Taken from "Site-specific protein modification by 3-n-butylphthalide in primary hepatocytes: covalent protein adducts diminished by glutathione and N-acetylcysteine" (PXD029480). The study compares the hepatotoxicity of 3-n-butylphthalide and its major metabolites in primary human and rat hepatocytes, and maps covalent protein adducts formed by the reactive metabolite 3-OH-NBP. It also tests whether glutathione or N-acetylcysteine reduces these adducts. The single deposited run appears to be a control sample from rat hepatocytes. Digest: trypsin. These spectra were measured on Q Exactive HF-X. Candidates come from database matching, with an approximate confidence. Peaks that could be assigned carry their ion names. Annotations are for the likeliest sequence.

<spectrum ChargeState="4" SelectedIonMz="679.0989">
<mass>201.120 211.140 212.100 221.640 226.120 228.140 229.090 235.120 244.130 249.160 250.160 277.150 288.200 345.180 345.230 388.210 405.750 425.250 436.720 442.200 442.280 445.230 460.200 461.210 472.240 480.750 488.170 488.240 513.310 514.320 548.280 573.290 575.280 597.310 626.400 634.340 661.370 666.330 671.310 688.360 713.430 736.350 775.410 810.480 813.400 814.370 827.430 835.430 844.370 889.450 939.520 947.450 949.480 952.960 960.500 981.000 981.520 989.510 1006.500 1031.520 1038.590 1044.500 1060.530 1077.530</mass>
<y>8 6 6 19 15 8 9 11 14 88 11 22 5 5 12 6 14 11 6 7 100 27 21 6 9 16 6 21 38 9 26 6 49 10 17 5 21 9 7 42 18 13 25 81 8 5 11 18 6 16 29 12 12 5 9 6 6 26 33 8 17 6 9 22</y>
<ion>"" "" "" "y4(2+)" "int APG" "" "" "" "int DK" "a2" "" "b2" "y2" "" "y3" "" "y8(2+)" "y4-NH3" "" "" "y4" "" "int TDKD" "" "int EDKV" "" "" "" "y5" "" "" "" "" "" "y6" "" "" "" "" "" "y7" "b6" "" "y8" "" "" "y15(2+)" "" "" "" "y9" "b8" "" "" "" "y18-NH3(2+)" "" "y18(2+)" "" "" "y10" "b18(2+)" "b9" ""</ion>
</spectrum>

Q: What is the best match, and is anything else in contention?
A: YLTDKDPNLNEEDKVEPSLAPGIR (0.99)

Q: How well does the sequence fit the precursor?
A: The theoretical value, m/z 679.0974, yields a relative error of +2.2 ppm.

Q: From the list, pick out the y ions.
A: y2, y3, y4, y5, y6, y7, y8, y9, y10, y15 and y18.

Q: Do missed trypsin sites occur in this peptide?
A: 2 missed, following K5 and K14.